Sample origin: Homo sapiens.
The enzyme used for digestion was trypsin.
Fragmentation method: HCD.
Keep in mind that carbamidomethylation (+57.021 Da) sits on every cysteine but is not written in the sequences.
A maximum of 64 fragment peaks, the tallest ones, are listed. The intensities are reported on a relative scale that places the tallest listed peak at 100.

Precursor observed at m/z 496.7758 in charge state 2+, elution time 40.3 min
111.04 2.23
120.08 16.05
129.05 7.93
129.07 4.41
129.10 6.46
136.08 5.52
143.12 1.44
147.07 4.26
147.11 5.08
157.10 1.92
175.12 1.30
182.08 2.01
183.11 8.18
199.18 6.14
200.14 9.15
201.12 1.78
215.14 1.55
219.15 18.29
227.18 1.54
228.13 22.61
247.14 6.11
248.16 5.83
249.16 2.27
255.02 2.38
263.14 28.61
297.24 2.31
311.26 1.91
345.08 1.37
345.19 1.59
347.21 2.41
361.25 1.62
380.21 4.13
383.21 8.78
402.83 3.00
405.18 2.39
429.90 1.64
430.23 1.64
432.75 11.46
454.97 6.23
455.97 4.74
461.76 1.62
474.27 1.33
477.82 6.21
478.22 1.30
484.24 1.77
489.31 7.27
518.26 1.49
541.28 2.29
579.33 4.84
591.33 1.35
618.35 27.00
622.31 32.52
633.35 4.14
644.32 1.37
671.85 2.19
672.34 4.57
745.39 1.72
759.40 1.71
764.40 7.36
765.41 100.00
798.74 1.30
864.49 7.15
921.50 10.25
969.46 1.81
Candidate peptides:
1. AGVFEQITK, probability 0.99
Modified residues: none
Chemical formula: C45H73N11O14
Share of listed intensity explained: 60%
Backbone bonds with an ion: 8 of 8
Source protein: Neuropilin and tolloid-like protein 2 (NETO2, Q8NC67)
Position in protein: 337-345
Protein's organism: Homo sapiens
Precursor neutral mass: 991.537 Da
Labelled peaks:
  120.08 immonium F
  129.07 b2
  129.10 y1-H2O
  147.11 y1
  157.10 internal-GV
  200.14 a3
  215.14 internal-IT
  219.15 internal-VF-CO
  228.13 b3
  247.14 internal-VF
  248.16 y2
  361.25 y3
  383.21 y6(2+)
  405.18 internal-FEQ
  432.75 y7(2+)
  489.31 y4
  518.26 internal-FEQI
  618.35 y5
  745.39 b7
  765.41 y6
  864.49 y7
  921.50 y8